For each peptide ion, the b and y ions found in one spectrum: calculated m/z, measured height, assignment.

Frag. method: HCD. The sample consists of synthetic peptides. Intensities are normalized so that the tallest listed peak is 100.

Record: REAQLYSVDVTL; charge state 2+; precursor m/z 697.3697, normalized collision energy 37
132.102 [6%] y1
233.150 [28%] y2
286.151 [1%] b2
357.188 [1%] b3
381.201 [1%] b6²⁺
424.717 [4%] b7²⁺
485.247 [13%] b4
581.299 [2%] b10²⁺
598.331 [28%] b5
761.394 [21%] b6
848.426 [16%] b7
947.495 [7%] b8
1062.521 [100%] b9
1161.590 [7%] b10

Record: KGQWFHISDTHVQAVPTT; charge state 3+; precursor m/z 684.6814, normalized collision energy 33
120.066 [50%] y1
186.124 [3%] b2
221.113 [25%] y2
314.182 [5%] b3
318.166 [100%] y3
392.698 [7%] b6²⁺
449.240 [3%] b7²⁺
492.756 [2%] b8²⁺
500.262 [5%] b4
534.770 [1%] y10²⁺
550.270 [5%] b9²⁺
600.793 [4%] b10²⁺
647.330 [21%] b5
669.323 [66%] b11²⁺
718.857 [47%] b12²⁺
782.886 [67%] b13²⁺
784.389 [17%] b6
818.405 [80%] b14²⁺
867.939 [29%] b15²⁺
897.473 [8%] b7
1099.532 [8%] b9
1200.580 [8%] b10
1337.639 [2%] b11

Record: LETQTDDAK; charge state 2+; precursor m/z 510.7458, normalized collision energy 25
147.113 [3%] y1
218.150 [12%] y2
243.134 [57%] b2
333.177 [3%] y3
344.182 [6%] b3
389.682 [13%] y7²⁺
549.251 [15%] y5
677.310 [9%] y6
778.358 [100%] y7
907.400 [16%] y8

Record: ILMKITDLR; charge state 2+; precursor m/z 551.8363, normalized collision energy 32
175.119 [8%] y1
227.175 [39%] b2
288.203 [100%] y2
358.216 [4%] b3
373.232 [17%] y6²⁺
403.230 [3%] y3
438.752 [20%] y7²⁺
486.311 [5%] b4
495.294 [19%] y8²⁺
504.278 [19%] y4
599.395 [8%] b5
617.362 [43%] y5
700.443 [1%] b6
745.457 [37%] y6
815.470 [14%] b7
876.497 [51%] y7
989.581 [6%] y8

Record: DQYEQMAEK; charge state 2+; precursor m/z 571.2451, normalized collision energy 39
147.113 [54%] y1
244.093 [100%] b2
276.155 [35%] y2
347.193 [69%] y3
407.156 [7%] b3
478.233 [52%] y4
606.292 [25%] y5
735.334 [38%] y6
898.398 [43%] y7

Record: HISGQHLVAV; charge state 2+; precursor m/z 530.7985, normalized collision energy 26
189.123 [5%] y2
251.150 [21%] b2
288.192 [4%] y3
330.664 [48%] b6²⁺
387.206 [100%] b7²⁺
401.276 [1%] y4
436.741 [100%] b8²⁺
472.259 [66%] b9²⁺
523.262 [10%] b5
538.335 [2%] y5
660.321 [16%] b6
773.405 [10%] b7
810.447 [17%] y8
872.474 [3%] b8
923.531 [4%] y9

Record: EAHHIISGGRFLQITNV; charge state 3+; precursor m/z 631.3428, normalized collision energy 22
118.086 [14%] y1
232.129 [59%] y2
333.177 [30%] y3
338.146 [3%] b3
351.190 [7%] b6²⁺
394.706 [2%] b7²⁺
446.261 [7%] y4
475.205 [3%] b4
529.778 [2%] b10²⁺
574.320 [3%] y5
588.289 [8%] b5
603.312 [5%] b11²⁺
659.854 [20%] b12²⁺
701.373 [4%] b6
723.884 [93%] b13²⁺
780.426 [100%] b14²⁺
788.405 [2%] b7
830.950 [93%] b15²⁺
887.971 [52%] b16²⁺

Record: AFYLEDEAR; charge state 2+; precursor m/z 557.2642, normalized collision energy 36
175.119 [18%] y1
219.113 [37%] b2
246.156 [35%] y2
375.199 [39%] y3
382.176 [9%] b3
490.226 [29%] y4
619.268 [83%] y5
732.352 [94%] y6
895.416 [100%] y7
1042.484 [2%] y8

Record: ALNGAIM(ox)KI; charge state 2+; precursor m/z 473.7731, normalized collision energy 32
132.102 [22%] y1
185.128 [90%] b2
260.197 [58%] y2
260.662 [5%] y4²⁺
299.171 [5%] b3
356.193 [22%] b4
407.232 [83%] y3
427.230 [5%] b5
520.316 [48%] y4
591.353 [14%] y5
648.375 [51%] y6
762.418 [100%] y7

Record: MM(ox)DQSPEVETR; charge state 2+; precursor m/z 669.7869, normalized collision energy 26
276.167 [22%] y2
279.083 [33%] b2
394.110 [11%] b3
522.169 [11%] b4
604.267 [22%] y10²⁺
609.201 [33%] b5
730.373 [100%] y6
817.405 [56%] y7
945.464 [22%] y8
1060.491 [78%] y9